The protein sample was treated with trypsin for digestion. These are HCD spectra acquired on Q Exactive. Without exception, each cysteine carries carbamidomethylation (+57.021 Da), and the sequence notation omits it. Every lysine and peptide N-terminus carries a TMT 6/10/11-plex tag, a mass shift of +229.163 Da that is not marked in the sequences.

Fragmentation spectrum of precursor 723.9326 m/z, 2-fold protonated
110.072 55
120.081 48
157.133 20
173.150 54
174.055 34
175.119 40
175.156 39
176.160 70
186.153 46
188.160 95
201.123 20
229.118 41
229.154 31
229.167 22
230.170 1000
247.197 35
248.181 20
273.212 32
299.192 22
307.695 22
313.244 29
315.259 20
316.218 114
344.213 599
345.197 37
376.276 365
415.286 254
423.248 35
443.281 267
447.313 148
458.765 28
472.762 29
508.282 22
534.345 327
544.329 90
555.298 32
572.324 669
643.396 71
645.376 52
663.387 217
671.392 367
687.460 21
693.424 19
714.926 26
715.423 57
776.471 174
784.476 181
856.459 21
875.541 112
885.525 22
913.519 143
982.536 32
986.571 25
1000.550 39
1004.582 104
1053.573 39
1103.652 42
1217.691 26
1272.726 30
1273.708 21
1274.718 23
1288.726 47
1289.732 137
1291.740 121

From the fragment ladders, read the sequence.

Precursor at m/z 723.9326 and 2+, hence neutral mass 1445.851 Da.

The y-ion series, read from the C-terminus, with a start of 19.018 (water plus a proton):
y1 376.276: +357.258 = K(+229.16)
y2 447.313: +71.037 = A
y3 534.345: +87.032 = S
y4 663.387: +129.042 = E
y5 776.471: +113.084 = L/I
y6 875.541: +99.070 = V
y7 1004.582: +129.041 = E
y8 1103.652: +99.070 = V
Step from the final y ion to the whole peptide (MH+): 343.21 = N with the terminal +229.16

With a proton (1.007) as the starting point, the b ladder from the N-terminus reads:
b1 344.213: +343.206 = N with the terminal +229.16
b2 443.281: +99.068 = V
b3 572.324: +129.043 = E
b4 671.392: +99.068 = V
b5 784.476: +113.084 = L/I
b6 913.519: +129.043 = E
b7 1000.550: +87.031 = S
From the last b ion up to MH+ less water: 428.30 = possibly A + K(+229.16)

NVEVIESAK, calculated mass 1445.850 Da, is the peptide that was matched. Caveat: nothing in these steps tells L from I.

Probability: 0.99
Fragment assignments: y1 at 376.276, y2 at 447.313, y3 at 534.345, y4 at 663.387, y5 at 776.471, y6 at 875.541, y7 at 1004.582, y8 at 1103.652, b1 at 344.213, b2 at 443.281, b3 at 572.324, b4 at 671.392, b5 at 784.476, b6 at 913.519, b7 at 1000.550, y4-H2O at 645.376, y7-H2O at 986.571, b3-NH3 at 555.298, b7-H2O at 982.536, b8-H2O at 1053.573, a1 at 316.218, a2 at 415.286, a3 at 544.329, a4 at 643.396, a6 at 885.525, prec-H2O++ at 714.926, prec-NH3++ at 715.423, VE-CO internal at 201.123, VE internal at 229.118, tag ion at 230.170